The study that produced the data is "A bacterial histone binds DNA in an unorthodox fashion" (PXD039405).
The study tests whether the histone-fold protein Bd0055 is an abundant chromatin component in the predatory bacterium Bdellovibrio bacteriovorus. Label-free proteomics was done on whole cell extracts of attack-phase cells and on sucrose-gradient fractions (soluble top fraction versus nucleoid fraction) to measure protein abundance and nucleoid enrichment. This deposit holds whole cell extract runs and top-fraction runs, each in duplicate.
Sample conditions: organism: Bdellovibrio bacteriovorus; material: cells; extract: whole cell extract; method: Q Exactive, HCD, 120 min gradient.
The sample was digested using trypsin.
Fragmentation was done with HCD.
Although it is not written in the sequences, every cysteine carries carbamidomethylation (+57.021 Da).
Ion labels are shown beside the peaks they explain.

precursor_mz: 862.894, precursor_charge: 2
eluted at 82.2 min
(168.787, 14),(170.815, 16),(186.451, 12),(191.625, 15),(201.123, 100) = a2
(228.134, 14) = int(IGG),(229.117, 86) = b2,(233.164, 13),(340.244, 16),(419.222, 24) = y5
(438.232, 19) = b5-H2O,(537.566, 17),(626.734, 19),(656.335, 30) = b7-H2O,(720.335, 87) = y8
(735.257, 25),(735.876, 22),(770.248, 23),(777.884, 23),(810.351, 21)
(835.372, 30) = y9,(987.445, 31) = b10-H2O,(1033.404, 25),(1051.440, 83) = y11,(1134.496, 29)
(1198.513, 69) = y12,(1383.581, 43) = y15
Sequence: EVIGGAFSEDGPM[Oxidation]TGGGK (90%)
PTMs: oxidation on M13
Formula: C72H113N19O28S
Theoretical neutral mass: 1723.7723 Da
Bonds covered: 7 of 17
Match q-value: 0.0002
Precursor neutral mass: 1723.773 Da
Order not fixed by the main ion series: E1-V2, G4-A6, S8-E9, G11-M13, T14-K18